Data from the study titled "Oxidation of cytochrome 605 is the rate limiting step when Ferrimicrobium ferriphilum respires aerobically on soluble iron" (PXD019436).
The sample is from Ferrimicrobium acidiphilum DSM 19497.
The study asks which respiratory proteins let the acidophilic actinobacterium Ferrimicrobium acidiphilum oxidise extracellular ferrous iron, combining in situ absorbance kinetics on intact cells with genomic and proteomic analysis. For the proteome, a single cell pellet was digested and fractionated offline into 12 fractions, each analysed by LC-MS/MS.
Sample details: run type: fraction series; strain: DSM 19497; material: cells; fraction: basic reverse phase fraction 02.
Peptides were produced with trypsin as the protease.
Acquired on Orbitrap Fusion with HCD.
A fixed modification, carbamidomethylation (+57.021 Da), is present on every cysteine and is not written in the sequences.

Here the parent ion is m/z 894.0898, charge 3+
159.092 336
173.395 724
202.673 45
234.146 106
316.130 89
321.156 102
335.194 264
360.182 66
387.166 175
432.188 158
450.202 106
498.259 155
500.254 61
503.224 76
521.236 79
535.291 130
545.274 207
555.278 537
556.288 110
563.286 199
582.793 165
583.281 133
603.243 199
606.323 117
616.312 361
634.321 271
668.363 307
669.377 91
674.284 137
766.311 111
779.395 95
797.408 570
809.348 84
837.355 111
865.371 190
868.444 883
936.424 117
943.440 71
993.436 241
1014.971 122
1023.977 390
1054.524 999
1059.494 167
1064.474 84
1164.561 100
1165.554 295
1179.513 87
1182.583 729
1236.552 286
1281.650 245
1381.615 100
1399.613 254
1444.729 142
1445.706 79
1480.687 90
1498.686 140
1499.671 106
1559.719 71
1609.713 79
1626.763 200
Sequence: AGGYTIAPW(diox)ATDYVQWAELGYTSK, 0.85
PTMs: dioxidation on W9 | Chemical formula: C124H174N28O39 | Calculated mass: 2679.2493 Da | Precursor mass error: -0.6 ppm | Neutral mass: 2679.248 Da
Fragment matches: y9 1054.524, y8 868.444, y10 1182.583, y7 797.408, y5 555.278, y17 2+ 1023.977, b7-H2O 616.312, y3-H2O 2+ 159.092, y6 668.363, y10-NH3 1165.554, b12 1236.552, b7 634.321, y3 335.194, b13 1399.613, y11 1281.650, b6-H2O 545.274, b15 1626.763, b6 563.286, internal-PW(diox)ATD 603.243, internal-APW(diox) 387.166, y18 2+ 1059.494, y10-H2O 2+ 582.793, b5-H2O 432.188, y4 498.259, y12 1444.729, b14 1498.686, y10-NH3 2+ 583.281, a6 535.291, y17-H2O 2+ 1014.971, a7 606.323, internal-PW(diox)ATDY 766.311, y2 234.146, b5 450.202, y10-H2O 1164.561, b13-H2O 1381.615, y7-H2O 779.395, b14-H2O 1480.687, internal-PW(diox) 316.130, b15-NH3 1609.713, y13 1559.719, internal-IAPW(diox) 500.254